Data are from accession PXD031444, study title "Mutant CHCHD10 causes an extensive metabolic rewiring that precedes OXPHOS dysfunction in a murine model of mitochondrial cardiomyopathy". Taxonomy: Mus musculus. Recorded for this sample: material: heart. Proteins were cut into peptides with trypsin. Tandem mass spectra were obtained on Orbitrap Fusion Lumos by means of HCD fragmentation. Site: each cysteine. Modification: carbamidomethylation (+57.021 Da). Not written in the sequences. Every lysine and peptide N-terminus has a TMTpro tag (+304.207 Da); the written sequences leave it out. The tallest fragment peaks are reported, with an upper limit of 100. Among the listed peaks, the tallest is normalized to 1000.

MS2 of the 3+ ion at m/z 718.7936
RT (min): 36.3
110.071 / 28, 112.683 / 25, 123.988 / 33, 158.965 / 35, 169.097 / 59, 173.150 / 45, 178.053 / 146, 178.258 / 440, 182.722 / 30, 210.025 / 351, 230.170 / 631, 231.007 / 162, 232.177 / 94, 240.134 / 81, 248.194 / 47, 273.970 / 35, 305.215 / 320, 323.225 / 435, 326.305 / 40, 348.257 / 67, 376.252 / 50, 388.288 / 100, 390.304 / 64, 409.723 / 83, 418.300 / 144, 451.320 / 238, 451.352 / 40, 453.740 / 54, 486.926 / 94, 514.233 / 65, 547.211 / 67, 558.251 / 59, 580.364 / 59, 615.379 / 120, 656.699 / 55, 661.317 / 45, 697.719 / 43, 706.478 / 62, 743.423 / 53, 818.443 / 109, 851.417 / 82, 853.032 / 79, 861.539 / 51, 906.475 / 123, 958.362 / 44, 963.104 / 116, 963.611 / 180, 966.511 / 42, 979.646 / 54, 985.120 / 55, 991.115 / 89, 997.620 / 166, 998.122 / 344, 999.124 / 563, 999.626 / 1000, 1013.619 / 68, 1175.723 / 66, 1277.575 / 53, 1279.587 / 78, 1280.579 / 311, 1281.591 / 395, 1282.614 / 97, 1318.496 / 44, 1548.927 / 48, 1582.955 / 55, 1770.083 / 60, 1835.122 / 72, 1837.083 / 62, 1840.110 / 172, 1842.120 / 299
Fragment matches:
- y1+, 451.320
- y2+, 580.364
- y3+, 743.423
- y4+, 1175.723
- b1+, 418.300
- b3+, 979.646
- b4++, 706.478
- a1+, 390.304
- tag ion, 305.215
Shortlist:
* LKEKYEK - 0.90
Modifications: only the fixed ones
Theoretical neutral mass: 2153.3566 Da
Share of listed intensity explained: 11%
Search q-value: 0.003